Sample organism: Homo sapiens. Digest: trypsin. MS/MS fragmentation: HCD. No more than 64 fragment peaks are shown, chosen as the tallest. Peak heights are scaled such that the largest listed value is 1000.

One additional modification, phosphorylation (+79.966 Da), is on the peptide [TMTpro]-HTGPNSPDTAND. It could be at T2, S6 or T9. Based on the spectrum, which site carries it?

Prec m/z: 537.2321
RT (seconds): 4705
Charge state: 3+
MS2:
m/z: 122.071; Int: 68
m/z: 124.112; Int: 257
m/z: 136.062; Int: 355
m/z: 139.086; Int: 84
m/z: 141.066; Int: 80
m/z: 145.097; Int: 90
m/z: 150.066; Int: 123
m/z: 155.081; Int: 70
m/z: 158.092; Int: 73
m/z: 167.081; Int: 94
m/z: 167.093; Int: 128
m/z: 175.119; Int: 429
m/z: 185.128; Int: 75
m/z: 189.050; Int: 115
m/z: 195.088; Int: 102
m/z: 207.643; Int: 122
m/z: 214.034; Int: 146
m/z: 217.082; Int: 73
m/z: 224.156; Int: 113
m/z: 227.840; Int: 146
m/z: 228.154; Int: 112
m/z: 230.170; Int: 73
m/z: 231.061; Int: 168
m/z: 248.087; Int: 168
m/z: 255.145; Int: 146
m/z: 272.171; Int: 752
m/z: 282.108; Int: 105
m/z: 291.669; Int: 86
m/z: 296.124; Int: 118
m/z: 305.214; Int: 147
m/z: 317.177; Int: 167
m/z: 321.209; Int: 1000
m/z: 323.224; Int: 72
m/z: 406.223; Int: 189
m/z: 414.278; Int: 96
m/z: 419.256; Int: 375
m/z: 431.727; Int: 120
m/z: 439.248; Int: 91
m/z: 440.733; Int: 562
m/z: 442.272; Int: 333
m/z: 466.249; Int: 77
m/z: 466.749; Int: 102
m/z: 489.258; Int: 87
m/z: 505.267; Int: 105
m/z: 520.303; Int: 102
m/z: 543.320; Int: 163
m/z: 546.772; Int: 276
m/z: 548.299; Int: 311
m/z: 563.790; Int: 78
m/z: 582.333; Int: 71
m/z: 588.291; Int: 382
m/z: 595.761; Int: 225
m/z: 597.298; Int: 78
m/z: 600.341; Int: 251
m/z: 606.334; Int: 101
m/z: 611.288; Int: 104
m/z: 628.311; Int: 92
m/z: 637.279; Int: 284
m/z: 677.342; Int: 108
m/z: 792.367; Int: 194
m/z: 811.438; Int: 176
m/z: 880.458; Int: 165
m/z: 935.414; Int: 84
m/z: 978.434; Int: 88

The peptide is [TMTpro]-HTGPNS[Phospho]PDTAND; the site is S6. Placement on S6 fits b8 2+ at 595.761 and b6 at 978.434; placement on T9 does not. What is seen for b5 2+ at 406.223, b3 at 600.341 and b5 at 811.438 fits S6 and does not fit T2.

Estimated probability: 99%
Peak annotations: {"y2-NH3": 231.061, "y2": 248.087, "b3-H2O 2+": 291.669, "whole tag": 305.214, "b5 2+": 406.223, "a1": 414.278, "b6-H3PO4 2+": 440.733, "b1": 442.272, "b7-H3PO4 2+": 489.258, "b2": 543.320, "b8-H3PO4 2+": 546.772, "b3-H2O": 582.333, "b8 2+": 595.761, "b9-H3PO4 2+": 597.298, "b3": 600.341, "b9-H2O 2+": 637.279, "b5": 811.438, "b6-H3PO4": 880.458, "b6": 978.434}